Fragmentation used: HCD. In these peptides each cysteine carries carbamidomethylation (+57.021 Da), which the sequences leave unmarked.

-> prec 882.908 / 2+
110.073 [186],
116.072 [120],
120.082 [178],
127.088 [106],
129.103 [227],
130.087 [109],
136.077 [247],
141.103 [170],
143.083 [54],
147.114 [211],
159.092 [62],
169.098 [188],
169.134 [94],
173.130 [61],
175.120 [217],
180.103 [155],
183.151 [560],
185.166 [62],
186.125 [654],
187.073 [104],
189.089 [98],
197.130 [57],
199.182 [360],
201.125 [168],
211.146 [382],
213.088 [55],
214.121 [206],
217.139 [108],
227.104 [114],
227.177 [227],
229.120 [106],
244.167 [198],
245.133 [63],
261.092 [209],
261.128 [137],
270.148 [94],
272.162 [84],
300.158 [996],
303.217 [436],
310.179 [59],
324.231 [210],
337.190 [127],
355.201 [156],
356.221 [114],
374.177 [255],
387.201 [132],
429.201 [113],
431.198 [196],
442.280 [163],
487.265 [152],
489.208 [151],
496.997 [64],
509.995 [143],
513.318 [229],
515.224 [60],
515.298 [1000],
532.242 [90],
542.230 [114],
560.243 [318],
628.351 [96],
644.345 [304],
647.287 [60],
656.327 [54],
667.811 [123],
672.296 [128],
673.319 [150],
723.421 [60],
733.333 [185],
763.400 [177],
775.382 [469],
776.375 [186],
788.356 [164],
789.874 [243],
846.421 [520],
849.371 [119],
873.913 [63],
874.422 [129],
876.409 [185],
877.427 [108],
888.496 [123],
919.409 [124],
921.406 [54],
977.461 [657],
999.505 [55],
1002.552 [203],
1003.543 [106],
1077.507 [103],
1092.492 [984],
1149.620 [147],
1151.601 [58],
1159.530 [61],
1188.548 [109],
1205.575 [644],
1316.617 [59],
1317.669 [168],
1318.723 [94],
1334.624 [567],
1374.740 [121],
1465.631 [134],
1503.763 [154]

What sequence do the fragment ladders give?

A precursor at m/z 882.908 with charge 2+ means a neutral mass of 1763.801 Da.

y-ion series, C-terminus onward, starting at 19.018 (water plus a proton):
y1 147.114: +128.096 = K
y2 303.217: +156.103 = R
y4 515.298: +212.081 = a gap that may be D + P (this step gives no order)
y5 644.345: +129.047 = E
y6 775.382: +131.037 = M
y7 846.421: +71.039 = A
y8 977.461: +131.040 = M
y9 1092.492: +115.031 = D
y10 1205.575: +113.083 = L/I
y11 1334.624: +129.049 = E
MH+ minus the last y ion: 430.18 = an unread stretch

Take a proton (1.007) as the start and read the b series from the N-terminus:
b ion 187.073: +186.066 = a gap that may be W, or A + D, or E + G (this step gives no order)
b ion 300.158: +113.085 = L/I
b ion 431.198: +131.040 = M
b ion 560.243: +129.045 = E
b ion 673.319: +113.076 = L/I
b ion 788.356: +115.037 = D
b ion 919.409: +131.053 = M

From these steps alone: [gap 186.066]LMELDMAME[gap 212.081]RK. L = Leu or Ile.

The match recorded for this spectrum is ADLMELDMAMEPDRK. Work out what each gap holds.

AD weighs 186.064, for the gap of 186.066.
PD weighs 212.080, for the gap of 212.081.
Whole peptide: calculated 1763.789 Da, measured 1763.801.

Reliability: secure
Peak identities: 147.114 (y1) | 303.217 (y2) | 515.298 (y4) | 644.345 (y5) | 775.382 (y6) | 846.421 (y7) | 977.461 (y8) | 1092.492 (y9) | 1205.575 (y10) | 1334.624 (y11) | 667.811 (y11^2) | 733.333 (y12^2) | 789.874 (y13^2) | 187.073 (b2) | 300.158 (b3) | 431.198 (b4) | 560.243 (b5) | 673.319 (b6) | 788.356 (b7) | 919.409 (b8) | 129.103 (y1-H2O) | 130.087 (y1-NH3) | 1188.548 (y10-NH3) | 1316.617 (y11-H2O) | 542.230 (b5-H2O) | 272.162 (a3) | 873.913 (p-H2O^2) | 201.125 (internal DL-CO) | 213.088 (internal PD) | 217.139 (internal LM-CO) | 227.104 (internal EP) | 229.120 (internal DL) | 245.133 (internal LM) | 261.092 (internal ME) | 374.177 (internal LME) | 487.265 (internal LMEL) | 489.208 (internal DLME) | 874.422 (p-H2O^2 isotope)